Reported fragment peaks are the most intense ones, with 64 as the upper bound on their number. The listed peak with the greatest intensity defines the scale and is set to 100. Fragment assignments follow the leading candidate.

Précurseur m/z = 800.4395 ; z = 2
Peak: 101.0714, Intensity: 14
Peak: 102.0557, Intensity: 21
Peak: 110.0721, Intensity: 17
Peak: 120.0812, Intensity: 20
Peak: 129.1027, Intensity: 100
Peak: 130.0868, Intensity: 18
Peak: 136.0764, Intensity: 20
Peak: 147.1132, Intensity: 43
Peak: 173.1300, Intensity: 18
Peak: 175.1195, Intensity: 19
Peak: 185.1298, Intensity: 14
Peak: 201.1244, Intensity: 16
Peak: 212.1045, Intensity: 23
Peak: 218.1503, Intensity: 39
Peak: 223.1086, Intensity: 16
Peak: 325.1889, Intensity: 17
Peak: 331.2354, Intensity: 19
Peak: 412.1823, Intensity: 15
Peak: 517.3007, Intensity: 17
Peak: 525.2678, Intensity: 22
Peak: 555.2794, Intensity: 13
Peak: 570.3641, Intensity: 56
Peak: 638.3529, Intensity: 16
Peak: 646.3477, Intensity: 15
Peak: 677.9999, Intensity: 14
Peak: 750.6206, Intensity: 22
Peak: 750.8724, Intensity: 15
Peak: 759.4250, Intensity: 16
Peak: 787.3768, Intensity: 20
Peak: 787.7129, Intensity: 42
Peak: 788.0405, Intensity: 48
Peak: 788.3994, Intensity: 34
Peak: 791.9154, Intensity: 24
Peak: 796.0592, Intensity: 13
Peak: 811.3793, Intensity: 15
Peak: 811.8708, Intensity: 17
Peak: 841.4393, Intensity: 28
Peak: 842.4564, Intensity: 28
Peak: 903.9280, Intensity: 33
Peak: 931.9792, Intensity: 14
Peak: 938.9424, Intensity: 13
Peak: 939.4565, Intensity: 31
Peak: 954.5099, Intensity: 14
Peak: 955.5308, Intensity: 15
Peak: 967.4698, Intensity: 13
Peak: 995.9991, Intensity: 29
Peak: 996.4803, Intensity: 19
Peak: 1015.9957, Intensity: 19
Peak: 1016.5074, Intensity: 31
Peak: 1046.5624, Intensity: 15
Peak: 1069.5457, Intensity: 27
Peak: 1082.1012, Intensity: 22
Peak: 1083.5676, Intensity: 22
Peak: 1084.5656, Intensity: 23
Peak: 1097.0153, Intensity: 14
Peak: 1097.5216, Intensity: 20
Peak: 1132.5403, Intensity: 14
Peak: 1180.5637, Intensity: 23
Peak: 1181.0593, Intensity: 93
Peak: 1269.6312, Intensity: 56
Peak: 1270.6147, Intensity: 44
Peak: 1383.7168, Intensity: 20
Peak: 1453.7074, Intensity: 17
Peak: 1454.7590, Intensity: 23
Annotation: {"147.1132": "y1", "218.1503": "y2", "331.2354": "y3", "517.3007": "y5", "646.3477": "y6", "759.4250": "y7", "841.4393": "b7", "954.5099": "b8", "1083.5676": "b9", "1269.6312": "b11", "129.1027": "y1-H2O", "130.0868": "y1-NH3", "201.1244": "y2-NH3", "791.9154": "parent-NH3++", "101.0714": "imm Q", "102.0557": "imm E", "1084.5656": "b9 M+1"}
Shortlist:
#1 RQEWAGILEGELAK (prob. 90%)
Modifications: none; Elemental formula: C71H114N20O22; Calculated mass: 1598.8417 Da; Matched intensity: 30%; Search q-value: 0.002; Source protein: DUF499 domain-containing protein (GFC01_12375, A0A6N7ISI3); Protein positions: 428-441; Observed mass: 1598.864 Da; Order not shown by the fragments: R1-I7, G10-E11

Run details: The origin of the sample is Desulfofundulus sp. TPOSR. The sample: strain: TPOSR (DSM 110707); genome: GCF_011393055.1; material: cells; treatment: lactate (20 mM) as electron donor; time: mid-exponential phase. Digestion enzyme: trypsin. The instrument in this experiment was Orbitrap Exploris 480; ions were fragmented by HCD.